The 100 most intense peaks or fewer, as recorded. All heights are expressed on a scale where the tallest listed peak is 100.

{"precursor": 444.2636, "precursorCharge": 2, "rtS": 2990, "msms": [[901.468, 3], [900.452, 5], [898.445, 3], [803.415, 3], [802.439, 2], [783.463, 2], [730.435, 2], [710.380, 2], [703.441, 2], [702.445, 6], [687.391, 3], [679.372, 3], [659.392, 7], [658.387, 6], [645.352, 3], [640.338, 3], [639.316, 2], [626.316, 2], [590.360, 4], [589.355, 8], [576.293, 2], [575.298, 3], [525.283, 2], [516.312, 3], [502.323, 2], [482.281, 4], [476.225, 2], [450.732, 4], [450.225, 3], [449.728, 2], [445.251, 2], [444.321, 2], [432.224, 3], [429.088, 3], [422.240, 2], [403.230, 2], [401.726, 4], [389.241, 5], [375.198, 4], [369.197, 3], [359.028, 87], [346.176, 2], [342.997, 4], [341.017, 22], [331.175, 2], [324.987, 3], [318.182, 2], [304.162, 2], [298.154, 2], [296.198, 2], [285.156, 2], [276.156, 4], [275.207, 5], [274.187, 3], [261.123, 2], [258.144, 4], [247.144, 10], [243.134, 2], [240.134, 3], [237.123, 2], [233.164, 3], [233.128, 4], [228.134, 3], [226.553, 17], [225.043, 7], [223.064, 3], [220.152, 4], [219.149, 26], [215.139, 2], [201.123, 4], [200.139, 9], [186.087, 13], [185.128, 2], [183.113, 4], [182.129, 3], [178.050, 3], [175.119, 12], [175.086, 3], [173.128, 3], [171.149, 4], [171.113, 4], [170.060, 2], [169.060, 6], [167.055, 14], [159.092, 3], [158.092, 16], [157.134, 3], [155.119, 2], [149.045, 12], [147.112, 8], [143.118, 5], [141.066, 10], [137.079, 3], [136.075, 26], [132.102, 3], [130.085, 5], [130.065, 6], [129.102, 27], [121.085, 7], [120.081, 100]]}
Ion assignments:
- y1, 147.11
- y2, 276.16
- y3, 389.24
- y4, 502.32
- y5, 589.36
- y6, 702.45
- b2, 186.09
- y1-H2O, 129.10
- y1-NH3, 130.09
- y2-H2O, 258.14
- b2-NH3, 169.06
- a2, 158.09
- y5 isotope, 590.36
Candidate: NALSIIEK
Reliability: 90%
Could also be: none
Modifications: none; Monoisotopic mass: 886.5124 Da; Matched intensity: 16%; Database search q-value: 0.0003; Source protein: Phosphohydrolase (Ferpe_1640, H9UDV5); Measured neutral mass: 886.513 Da; Order not fixed by the main ion series: N1-A2

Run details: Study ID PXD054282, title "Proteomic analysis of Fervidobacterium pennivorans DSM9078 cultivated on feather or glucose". Organism of origin: Fervidobacterium pennivorans DSM 9078. Experimental condition: strain: DSM 9078; genome: CP003260. For digestion, trypsin was used. The instrument was Orbitrap Exploris 480.